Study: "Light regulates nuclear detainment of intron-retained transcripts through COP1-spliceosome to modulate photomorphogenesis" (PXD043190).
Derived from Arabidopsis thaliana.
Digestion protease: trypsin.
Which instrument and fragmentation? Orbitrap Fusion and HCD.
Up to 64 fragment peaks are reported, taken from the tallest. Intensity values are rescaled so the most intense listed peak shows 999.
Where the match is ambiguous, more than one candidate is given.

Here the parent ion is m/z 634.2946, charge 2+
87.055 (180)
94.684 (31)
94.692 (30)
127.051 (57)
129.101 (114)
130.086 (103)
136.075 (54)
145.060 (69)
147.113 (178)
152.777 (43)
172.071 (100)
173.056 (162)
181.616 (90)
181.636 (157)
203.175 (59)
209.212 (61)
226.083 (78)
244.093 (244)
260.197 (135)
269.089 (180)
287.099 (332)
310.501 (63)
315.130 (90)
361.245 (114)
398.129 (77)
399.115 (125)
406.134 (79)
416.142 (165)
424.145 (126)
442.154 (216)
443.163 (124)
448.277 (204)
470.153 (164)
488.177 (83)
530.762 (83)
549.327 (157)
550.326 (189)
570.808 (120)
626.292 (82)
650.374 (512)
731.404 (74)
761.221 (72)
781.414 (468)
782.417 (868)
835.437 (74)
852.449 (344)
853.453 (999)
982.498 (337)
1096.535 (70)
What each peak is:
y1: 147.113
y2: 260.197
y3: 361.245
y4: 448.277
y5: 549.327
y6: 650.374
y7: 781.414
y8: 852.449
b2: 173.056
b3: 287.099
b4: 416.142
y1-H2O: 129.101
y1-NH3: 130.086
b3-H2O: 269.089
b4-H2O: 398.129
b4-NH3: 399.115
b5-NH3: 470.153
a2: 145.060
internal GN: 172.071
internal NE-H2O: 226.083
internal NE: 244.093
internal NEA: 315.130
immonium N: 87.055
Leading candidate: DGNEAMTTSTIK
Posterior probability: 0.99
Calculated mass: 1266.5762 Da | Precursor error: -1.2 ppm | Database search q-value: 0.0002 | From protein: RRM domain-containing protein (At2g46780, A0A384KJJ8) | Location: 322-333 | Taxon: Arabidopsis thaliana | Precursor neutral mass: 1266.575 Da | Stretches of unproven order: D1-G2